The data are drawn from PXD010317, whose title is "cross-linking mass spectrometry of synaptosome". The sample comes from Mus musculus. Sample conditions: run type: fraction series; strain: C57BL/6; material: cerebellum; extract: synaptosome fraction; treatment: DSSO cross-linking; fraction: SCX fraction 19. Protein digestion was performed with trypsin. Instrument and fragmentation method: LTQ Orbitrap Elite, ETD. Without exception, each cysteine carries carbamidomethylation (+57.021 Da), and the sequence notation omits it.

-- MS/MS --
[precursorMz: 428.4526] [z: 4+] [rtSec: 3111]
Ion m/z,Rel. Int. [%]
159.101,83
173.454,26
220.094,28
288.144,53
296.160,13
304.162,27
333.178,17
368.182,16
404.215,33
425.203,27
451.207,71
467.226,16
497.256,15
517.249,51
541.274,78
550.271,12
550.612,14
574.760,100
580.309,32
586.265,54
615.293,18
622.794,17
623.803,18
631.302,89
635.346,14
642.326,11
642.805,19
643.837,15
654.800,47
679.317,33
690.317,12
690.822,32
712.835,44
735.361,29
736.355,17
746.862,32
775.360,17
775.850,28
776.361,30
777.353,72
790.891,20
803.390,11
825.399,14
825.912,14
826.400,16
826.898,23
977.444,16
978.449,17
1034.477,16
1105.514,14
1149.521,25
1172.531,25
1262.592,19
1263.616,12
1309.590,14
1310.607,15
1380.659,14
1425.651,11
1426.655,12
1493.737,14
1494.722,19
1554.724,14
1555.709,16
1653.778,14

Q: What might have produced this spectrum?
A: DSLAHHGNSPDLYER (99%)

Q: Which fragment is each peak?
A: 159.101 z1, 220.094 c2, 288.144 z2, 304.162 y2, 333.178 c3, 368.182 c7²⁺, 404.215 c4, 425.203 c8²⁺, 451.207 z3, 467.226 y3, 517.249 c10²⁺, 541.274 c5, 574.760 c11²⁺, 580.309 y4, 586.265 z10²⁺, 631.302 c12²⁺, 654.800 z11²⁺, 679.317 z5, 690.317 z12²⁺, 712.835 c13²⁺, 735.361 c7, 746.862 z13²⁺, 777.353 c14²⁺, 977.444 z8, 978.449 z8 isotope, 1034.477 z9, 1172.531 z10+H, 1309.590 z11+H